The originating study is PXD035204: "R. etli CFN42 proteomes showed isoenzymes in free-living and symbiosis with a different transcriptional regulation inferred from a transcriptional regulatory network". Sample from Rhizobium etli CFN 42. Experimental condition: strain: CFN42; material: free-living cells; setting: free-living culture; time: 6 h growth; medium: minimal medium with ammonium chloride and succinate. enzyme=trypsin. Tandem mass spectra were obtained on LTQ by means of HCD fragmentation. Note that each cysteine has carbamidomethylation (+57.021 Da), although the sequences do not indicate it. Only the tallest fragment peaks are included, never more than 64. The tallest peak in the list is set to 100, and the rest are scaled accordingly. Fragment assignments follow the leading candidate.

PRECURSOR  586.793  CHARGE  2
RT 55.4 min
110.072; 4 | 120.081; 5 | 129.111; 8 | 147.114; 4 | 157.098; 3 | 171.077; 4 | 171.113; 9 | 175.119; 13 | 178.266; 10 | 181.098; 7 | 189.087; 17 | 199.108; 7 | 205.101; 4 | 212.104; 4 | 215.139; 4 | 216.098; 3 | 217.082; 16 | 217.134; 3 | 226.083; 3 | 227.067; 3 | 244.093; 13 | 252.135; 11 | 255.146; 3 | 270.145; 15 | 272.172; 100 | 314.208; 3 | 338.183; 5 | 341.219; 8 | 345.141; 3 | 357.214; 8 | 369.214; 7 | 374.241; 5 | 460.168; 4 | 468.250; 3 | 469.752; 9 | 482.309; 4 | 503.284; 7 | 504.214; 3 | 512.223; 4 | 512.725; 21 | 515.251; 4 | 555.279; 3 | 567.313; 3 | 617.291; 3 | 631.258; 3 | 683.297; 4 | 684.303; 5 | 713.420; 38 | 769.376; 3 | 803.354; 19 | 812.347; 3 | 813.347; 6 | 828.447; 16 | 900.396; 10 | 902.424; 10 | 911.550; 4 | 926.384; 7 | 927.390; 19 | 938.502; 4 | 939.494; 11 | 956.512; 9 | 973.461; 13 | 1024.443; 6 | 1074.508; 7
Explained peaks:
* 147.11 = y1
* 189.09 = a2
* 217.08 = b2
* 345.14 = b3
* 357.21 = y6++
* 374.24 = y3
* 460.17 = b4
* 468.25 = internal-PIEQ
* 469.75 = y8-H2O++
* 503.28 = y4
* 567.31 = internal-PIEQV
* 713.42 = y6
* 828.45 = y7
* 938.50 = y8-H2O
* 956.51 = y8
Sequence: SEQDPIEQVK (confidence 99%)
Modifications: none
Chemical formula: C49H81N13O20
Share of listed intensity explained: 25%
Cleavages seen: 6 of 9
From protein: Pyruvate dehydrogenase E1 component subunit alpha (pdhA1, Q2K8W7)
Taxon: Rhizobium etli